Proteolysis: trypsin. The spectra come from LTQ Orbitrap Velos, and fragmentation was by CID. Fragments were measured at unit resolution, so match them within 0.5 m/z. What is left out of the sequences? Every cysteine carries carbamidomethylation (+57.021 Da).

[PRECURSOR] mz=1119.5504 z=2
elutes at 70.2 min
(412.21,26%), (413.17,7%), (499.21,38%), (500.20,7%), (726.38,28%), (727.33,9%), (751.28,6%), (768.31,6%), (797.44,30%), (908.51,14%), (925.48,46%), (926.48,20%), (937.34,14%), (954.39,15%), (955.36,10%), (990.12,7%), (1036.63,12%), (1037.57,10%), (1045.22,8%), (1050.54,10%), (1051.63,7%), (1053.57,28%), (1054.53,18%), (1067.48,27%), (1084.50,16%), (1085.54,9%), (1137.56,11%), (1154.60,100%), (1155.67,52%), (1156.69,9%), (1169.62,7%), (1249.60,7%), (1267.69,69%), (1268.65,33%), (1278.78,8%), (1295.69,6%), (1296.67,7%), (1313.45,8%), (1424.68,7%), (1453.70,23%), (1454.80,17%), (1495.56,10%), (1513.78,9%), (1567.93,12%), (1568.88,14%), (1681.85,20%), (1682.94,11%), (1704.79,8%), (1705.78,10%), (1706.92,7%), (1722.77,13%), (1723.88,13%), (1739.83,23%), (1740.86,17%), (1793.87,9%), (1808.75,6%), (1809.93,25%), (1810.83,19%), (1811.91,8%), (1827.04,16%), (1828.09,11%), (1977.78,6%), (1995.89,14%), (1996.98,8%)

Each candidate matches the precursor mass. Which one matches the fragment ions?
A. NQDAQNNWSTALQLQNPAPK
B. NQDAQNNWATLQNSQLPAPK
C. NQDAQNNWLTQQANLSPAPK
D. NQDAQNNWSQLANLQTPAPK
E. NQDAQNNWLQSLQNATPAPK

Candidate C. Match counts for b and y ions: 9 for A, 9 for B, 17 for C, 9 for D and 11 for E.

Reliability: very high, 99%
Identified fragments: 412.21 y4, 413.17 y4 M+1, 499.21 y5, 500.20 y5 M+1, 726.38 y7, 727.33 y7 M+1, 768.31 b7-NH3, 797.44 y8, 908.51 y9-NH3, 925.48 y9, 926.48 y9 M+1, 954.39 b8-NH3, 955.36 b8-NH3 M+1, 1053.57 y10, 1054.53 y10 M+1, 1067.48 b9-NH3, 1084.50 b9, 1085.54 b9 M+1, 1137.56 y11-NH3, 1154.60 y11, 1155.67 y11 M+1, 1249.60 y12-H2O, 1267.69 y12, 1268.65 y12 M+1, 1295.69 b11-H2O, 1296.67 b11-NH3, 1313.45 b11, 1424.68 b12-NH3, 1453.70 y13, 1454.80 y13 M+1, 1495.56 b13-NH3, 1567.93 y14, 1568.88 y14 M+1, 1681.85 y15, 1682.94 y15 M+1, 1722.77 b15-NH3, 1723.88 b15-NH3 M+1, 1739.83 b15, 1740.86 b15 M+1, 1808.75 b16-H2O, 1809.93 y16, 1810.83 y16 M+1, 1995.89 y18, 1996.98 y18 M+1